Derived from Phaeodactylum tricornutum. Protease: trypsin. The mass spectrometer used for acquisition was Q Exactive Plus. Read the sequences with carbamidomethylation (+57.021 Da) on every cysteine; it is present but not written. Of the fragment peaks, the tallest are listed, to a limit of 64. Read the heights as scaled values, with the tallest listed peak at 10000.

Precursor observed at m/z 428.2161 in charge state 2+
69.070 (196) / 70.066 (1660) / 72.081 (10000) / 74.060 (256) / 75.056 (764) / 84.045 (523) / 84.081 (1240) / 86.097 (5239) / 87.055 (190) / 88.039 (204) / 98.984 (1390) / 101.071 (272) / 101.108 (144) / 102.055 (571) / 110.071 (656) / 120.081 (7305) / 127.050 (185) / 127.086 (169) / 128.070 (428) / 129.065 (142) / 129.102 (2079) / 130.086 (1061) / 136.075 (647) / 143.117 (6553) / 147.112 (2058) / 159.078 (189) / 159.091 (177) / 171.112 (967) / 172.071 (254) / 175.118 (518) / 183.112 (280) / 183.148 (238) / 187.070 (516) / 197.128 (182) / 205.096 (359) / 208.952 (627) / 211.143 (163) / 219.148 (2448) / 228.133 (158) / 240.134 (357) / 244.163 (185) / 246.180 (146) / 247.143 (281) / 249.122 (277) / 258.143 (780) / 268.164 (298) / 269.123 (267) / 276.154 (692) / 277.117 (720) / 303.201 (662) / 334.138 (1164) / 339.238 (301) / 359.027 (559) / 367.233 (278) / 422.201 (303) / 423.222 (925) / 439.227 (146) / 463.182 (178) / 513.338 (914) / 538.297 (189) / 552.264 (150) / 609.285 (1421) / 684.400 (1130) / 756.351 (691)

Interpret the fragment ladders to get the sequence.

The neutral mass of the precursor (m/z 428.2161, 2+) is 854.418 Da.

y series from the C-terminal end, starting value H2O + H+ (19.018):
y1 147.112: +128.094 = K
y2 276.154: +129.042 = E
y3 423.222: +147.068 = F
y4 552.264: +129.042 = E
y5 609.285: +57.021 = G
y6 756.351: +147.066 = F
Spacing between the final y ion and MH+: 99.07 = V

The matching sequence is VFGEFEK, which has a calculated mass of 854.417 Da.

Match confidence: confident, 99%
Fragment assignments:
  147.112 y1
  276.154 y2
  423.222 y3
  552.264 y4
  609.285 y5
  756.351 y6
  247.143 b2
  129.102 y1-H2O
  130.086 y1-NH3
  258.143 y2-H2O
  219.148 a2
  159.078 int. GE-CO
  187.070 int. GE
  205.096 int. FG
  249.122 int. EF-CO
  277.117 int. EF
  334.138 int. FGE
  463.182 int. GEFE
  72.081 imm V
  84.045 imm E-H2O
  84.081 imm K-NH3
  101.108 imm K
  102.055 imm E
  120.081 imm F
Probably mixed in: GIGNPLGVK [z=2] - b2 171.112, b3 228.133, y2 246.180, y3 303.201, b5 439.227, y5 513.338, y7 684.400